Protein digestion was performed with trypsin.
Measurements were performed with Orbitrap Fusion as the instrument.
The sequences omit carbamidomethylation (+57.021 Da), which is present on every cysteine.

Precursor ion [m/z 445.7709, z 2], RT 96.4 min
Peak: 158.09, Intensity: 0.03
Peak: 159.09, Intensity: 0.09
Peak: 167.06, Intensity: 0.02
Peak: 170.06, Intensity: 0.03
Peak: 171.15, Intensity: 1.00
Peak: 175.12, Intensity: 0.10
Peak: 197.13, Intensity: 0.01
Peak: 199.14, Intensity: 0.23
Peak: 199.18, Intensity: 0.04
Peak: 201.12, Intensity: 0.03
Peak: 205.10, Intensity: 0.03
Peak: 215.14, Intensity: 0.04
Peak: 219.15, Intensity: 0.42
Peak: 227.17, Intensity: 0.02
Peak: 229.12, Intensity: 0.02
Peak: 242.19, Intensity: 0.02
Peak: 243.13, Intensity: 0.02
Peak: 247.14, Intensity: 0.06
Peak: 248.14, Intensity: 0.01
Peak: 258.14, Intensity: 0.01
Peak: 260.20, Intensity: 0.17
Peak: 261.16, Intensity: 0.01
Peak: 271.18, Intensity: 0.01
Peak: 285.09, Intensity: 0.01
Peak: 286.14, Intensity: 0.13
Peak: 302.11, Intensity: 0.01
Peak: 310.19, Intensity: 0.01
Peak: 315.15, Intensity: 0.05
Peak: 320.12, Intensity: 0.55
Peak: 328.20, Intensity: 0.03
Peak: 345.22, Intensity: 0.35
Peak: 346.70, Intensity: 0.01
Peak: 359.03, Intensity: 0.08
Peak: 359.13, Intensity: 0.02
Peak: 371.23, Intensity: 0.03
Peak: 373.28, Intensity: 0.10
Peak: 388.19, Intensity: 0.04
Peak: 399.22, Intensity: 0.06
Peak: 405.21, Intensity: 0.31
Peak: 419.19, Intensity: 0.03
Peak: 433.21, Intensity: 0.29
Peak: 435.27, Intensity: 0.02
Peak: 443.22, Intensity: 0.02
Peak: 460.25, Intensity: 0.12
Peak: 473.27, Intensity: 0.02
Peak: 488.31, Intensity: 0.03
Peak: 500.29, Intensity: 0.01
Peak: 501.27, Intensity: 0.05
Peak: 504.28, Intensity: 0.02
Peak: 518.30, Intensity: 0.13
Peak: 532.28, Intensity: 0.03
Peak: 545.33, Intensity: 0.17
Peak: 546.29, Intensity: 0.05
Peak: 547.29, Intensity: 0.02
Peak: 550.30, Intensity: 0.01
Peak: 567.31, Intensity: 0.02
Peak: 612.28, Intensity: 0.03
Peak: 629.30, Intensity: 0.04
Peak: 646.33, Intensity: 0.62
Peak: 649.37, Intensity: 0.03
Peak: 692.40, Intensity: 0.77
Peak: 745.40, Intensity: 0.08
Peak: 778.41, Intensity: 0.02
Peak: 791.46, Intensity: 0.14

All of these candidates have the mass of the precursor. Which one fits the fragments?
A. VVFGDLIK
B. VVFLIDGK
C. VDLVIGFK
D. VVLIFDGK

Candidate A, VVFGDLIK. Ion matches (b and y): 8 for A, 5 for B, 1 for C and 4 for D.

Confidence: almost certain, 99%
Fragment assignments:
171.15  a2
199.14  b2
242.19  y2-18
260.20  y2
286.14  GDL internal
320.12  FGD internal
346.70  y6(2+)
373.28  y3
399.22  GDLI internal
419.19  VFGD internal
433.21  FGDL internal
488.31  y4
545.33  y5
692.40  y6
791.46  y7
Another precursor seems to contribute: LEVDLFR, 2+, precursor 446.25. Ions: y1 175.12, b2 243.13, y3 435.27, y4 550.30, y5 649.37, y6 778.41